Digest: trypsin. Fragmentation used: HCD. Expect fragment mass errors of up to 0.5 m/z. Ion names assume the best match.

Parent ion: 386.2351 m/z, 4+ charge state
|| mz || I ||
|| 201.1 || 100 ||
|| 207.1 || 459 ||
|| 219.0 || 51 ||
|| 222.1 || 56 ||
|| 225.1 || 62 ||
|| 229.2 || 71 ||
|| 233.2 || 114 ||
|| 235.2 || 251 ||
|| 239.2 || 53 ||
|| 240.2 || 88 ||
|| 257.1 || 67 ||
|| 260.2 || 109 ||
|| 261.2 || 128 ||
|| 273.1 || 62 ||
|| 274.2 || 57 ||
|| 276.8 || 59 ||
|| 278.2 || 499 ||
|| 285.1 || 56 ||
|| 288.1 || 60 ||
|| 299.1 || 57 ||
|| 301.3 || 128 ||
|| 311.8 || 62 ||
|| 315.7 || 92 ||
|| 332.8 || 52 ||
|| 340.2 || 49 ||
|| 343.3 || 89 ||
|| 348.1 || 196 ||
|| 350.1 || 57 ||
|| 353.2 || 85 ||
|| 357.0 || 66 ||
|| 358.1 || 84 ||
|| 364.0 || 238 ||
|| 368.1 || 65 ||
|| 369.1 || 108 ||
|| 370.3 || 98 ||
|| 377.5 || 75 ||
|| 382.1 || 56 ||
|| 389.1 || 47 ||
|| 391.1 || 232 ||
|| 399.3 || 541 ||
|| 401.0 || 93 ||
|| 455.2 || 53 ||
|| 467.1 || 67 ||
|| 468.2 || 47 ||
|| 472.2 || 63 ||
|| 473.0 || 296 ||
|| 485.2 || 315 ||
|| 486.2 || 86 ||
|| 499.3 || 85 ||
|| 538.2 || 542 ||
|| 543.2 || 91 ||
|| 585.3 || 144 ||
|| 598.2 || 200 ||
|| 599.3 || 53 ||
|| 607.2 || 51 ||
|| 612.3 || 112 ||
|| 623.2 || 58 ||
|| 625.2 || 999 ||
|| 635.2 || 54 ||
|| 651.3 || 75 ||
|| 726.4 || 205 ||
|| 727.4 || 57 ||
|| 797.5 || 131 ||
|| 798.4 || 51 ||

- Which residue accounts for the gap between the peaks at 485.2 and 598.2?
  Measured gap 113.0 versus residue mass 113.1: a match to leucine or isoleucine (L/I).

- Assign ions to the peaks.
  y3+: 343.3
y4+: 499.3
y5+: 612.3
y6+: 726.4
y6++: 364.0
y7+: 797.5
y7++: 399.3
y8++: 473.0
y8+++: 315.7
b2+: 257.1
b4+: 485.2
b5+: 598.2
b3-NH3+ or y9+++: 353.2
b4+ 13C: 486.2
b5+ 13C: 599.3

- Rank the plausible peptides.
  KQLDLFANLRPVK
Conf.: almost certain
Also possible: none found

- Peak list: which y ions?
  y3, y4, y5, y6, y7 and y8.

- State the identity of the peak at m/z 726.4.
  m/z 726.4 = y6+; the last 6 residues (NLRPVK), charge 1+.

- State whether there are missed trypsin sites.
  missed=1; after K1.

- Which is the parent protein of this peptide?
  3-isopropylmalate dehydrogenase (leuB, P05645), residues 97 to 109.